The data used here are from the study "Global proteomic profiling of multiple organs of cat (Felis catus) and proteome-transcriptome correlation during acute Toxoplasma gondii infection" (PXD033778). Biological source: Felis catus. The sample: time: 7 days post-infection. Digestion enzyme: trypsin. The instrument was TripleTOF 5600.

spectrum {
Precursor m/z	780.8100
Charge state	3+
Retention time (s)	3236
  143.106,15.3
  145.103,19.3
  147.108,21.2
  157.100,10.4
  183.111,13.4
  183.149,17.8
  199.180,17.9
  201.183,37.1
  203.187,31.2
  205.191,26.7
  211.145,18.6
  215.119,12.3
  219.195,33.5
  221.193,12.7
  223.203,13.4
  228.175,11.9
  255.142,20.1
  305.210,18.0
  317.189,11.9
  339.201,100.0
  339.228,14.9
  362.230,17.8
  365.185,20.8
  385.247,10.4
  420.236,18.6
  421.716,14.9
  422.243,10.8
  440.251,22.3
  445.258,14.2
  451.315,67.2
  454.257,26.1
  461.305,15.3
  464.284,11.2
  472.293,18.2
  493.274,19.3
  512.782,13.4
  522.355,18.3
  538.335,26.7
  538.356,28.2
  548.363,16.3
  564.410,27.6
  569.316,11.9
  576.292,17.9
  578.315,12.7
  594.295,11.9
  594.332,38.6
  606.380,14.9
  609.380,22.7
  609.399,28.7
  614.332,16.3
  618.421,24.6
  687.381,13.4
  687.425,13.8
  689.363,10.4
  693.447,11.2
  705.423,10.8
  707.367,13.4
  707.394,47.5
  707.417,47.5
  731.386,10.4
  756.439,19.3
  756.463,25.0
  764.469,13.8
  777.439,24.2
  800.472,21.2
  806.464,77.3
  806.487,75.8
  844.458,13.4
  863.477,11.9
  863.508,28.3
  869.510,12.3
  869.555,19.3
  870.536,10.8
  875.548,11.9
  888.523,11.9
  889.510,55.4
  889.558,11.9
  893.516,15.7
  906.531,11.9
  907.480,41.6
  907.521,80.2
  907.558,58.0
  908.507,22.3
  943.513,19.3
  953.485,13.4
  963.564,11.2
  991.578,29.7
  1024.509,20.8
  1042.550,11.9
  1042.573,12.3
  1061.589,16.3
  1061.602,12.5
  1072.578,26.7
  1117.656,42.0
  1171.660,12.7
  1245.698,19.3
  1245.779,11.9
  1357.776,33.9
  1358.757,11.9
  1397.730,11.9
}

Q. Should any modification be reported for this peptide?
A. Yes, the peptide has an iTRAQ 8-plex tag on the N-terminus and an iTRAQ 8-plex tag on K16.

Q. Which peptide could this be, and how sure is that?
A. [iTRAQ8plex]-GMTLVTPLQLLLFASK[iTRAQ8plex]
Confidence: 99%

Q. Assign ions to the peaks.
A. 305.210: whole tag | 339.201: internal PLQ | 362.230: b1 | 440.251: internal TPLQ | 451.315: y1 | 493.274: b2 | 538.356: y2 | 548.363: y7²⁺ | 594.332: b3 | 609.380: y3 | 707.417: b4 | 756.463: y4 | 806.464: b5 | 869.555: y5 | 889.510: b6-H2O | 907.521: b6 | 1117.656: b8 | 1245.698: b9

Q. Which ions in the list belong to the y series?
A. y1, y2, y3, y4, y5 and y7.